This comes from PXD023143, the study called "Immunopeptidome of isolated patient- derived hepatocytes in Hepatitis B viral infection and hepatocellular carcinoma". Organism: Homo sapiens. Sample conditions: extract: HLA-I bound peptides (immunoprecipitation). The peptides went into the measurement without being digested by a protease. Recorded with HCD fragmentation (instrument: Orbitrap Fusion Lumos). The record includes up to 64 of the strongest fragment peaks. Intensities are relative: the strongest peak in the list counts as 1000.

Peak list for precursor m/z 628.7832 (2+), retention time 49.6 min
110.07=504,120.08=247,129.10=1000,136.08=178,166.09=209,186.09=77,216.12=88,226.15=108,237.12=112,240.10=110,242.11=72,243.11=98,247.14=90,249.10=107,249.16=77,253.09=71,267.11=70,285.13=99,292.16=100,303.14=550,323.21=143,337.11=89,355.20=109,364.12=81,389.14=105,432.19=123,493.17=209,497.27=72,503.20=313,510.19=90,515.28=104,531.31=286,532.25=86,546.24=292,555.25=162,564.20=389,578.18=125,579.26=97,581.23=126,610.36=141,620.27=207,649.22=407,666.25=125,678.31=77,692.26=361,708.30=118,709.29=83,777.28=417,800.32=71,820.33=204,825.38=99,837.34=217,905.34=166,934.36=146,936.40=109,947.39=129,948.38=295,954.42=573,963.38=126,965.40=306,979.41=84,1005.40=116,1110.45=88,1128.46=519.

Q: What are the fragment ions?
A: 166.09 y1+ +F | 303.14 y2+ +H | 432.19 y3+ +E | 579.26 y4+ +F | 708.30 y5+ +E | 837.34 y6+ +E | 965.40 y7+ +Q | 1128.46 y8+ +Y | 292.16 b2+ +KY | 678.31 b5+ +QEE | 825.38 b6+ +F | 954.42 b7+ +E | 546.24 b8++ +H | 285.13 y2-H2O+ | 947.39 y7-H2O+ | 948.38 y7-NH3+ | 1110.45 y8-H2O+ | 620.27 precursor-NH3++ | 249.10 int. EH-H2O | 267.11 int. EH | 110.07 imm H | 120.08 imm F | 136.08 imm Y

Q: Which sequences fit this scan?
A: KYQEEFEHF - near certain, 99%

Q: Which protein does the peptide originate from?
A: Protein ERGIC-53 (LMAN1, P49257), residues 288 to 296.

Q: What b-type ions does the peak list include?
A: b2, b5, b6, b7 and b8.

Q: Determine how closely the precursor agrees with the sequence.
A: We calculate m/z 628.7828, so the error is +0.7 ppm.